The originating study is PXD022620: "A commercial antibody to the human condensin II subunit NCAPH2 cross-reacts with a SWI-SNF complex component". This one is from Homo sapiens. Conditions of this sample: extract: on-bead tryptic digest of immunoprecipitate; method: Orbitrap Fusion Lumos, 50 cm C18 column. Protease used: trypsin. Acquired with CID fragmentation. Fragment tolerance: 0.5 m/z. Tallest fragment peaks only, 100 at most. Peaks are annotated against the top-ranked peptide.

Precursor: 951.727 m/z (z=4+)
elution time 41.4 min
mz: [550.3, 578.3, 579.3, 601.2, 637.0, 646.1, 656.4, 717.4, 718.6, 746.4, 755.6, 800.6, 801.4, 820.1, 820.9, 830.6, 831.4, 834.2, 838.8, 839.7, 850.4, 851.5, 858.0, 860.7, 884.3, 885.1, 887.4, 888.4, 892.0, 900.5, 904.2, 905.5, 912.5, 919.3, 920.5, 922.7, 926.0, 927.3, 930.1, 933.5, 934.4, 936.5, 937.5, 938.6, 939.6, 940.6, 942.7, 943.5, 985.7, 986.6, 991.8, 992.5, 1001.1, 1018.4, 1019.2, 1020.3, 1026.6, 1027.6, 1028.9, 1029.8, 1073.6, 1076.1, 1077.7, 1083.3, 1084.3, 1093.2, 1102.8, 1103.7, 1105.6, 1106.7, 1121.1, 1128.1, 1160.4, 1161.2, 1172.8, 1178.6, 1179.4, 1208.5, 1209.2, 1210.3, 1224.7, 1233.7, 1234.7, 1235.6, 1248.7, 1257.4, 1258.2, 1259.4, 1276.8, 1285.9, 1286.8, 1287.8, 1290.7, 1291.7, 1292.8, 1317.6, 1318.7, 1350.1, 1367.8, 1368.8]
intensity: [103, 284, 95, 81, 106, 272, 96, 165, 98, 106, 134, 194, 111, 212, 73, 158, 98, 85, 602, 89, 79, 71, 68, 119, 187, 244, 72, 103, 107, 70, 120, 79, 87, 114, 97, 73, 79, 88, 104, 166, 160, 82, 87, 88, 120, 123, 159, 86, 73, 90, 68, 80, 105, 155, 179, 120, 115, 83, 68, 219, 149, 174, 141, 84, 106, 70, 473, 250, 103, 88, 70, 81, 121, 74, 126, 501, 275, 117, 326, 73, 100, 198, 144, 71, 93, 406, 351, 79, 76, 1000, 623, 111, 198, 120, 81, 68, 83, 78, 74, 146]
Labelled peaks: 717.4 y(9), 830.6 y(10), 1026.6 y(12), 1224.7 y(14), 985.7 y(20)++, 1028.9 y(21)++, 1102.8 y(22)++, 1160.4 y(23)++, 1257.4 y(25)++, 838.8 y(25)+++, 1285.9 y(26)++, 1178.6 y(36)+++, 578.3 b(5), 746.4 b(7), 1105.6 b(11), 1233.7 b(12), 1290.7 b(13), 646.1 b(13)++, 1083.3 b(21)++, 887.4 b(9)-NH3, 1018.4 b(10) or b(20)++, 579.3 b(5) isotope, 718.6 y(9) isotope, 831.4 y(10) isotope, 1027.6 y(12) isotope, 1106.7 b(11) isotope, 1234.7 b(12) isotope, 1291.7 b(13) isotope
Potential peptides:
* NRPPLPAGTNSKGPPDFSSDEEREPTPVLGSGAAAAGR as its M+1 isotope, 85%
Elemental formula: C161H256N50O57
Theoretical neutral mass: 3801.8670 Da
Backbone bonds with an ion: 15 of 37
Organism: Homo sapiens
Observed mass: 3802.879 Da (M+1 peak)
Order not fixed by the main ion series: N1-R2, P3-L5, P6-A7, G8-S11, S19-E21, E22-E24, P25-T26, P27-V28, G30-R38